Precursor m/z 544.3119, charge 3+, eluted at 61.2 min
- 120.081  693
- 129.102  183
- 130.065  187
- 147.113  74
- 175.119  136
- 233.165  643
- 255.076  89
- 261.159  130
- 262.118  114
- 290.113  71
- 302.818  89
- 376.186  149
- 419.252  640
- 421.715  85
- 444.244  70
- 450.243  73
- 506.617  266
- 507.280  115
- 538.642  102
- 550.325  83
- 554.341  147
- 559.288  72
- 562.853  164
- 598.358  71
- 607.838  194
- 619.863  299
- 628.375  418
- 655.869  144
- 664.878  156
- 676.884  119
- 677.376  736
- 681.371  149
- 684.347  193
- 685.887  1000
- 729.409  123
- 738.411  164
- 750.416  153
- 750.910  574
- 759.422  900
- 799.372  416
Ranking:
- LFDMSGVRLARLPR	fairly high, 90%
Modifications: none
Chemical formula: C72H123N23O18S
Theoretical neutral mass: 1629.9137 Da
Precursor error: +0.1 ppm
Cleavages seen: 5 of 13
Source protein: WD repeat-containing protein 37 (Wdr37, Q8CBE3)
Taxon: Mus musculus
Order not shown by the fragments: S5-P13
Peak assignments: y12 2+ (685.887), y13 2+ (759.422), y12-NH3 2+ (677.376), imm. F (120.081), a2 (233.165), y11 3+ (419.252), y13-NH3 2+ (750.910), y11 2+ (628.375), y11-NH3 2+ (619.863), y13 3+ (506.617), y10 2+ (562.853), y13-H2O 2+ (750.416), b3 (376.186), y10-NH3 2+ (554.341), y1 (175.119), b2 (261.159), y12-H2O 2+ (676.884)

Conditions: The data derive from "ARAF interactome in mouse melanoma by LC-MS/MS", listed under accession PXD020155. Sample from Mus musculus. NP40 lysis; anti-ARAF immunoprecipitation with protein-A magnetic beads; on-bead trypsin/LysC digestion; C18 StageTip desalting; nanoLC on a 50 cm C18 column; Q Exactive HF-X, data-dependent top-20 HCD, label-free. Conditions of this sample: strain: NRAS-mutated mouse melanoma cells; material: cultured melanoma cells; medium: HAM F-12 with 10% fetal bovine serum; extract: anti-ARAF immunoprecipitation, on-bead tryptic digest. The protein sample was treated with trypsin for digestion. Spectra from Q Exactive HF-X, fragmentation method HCD.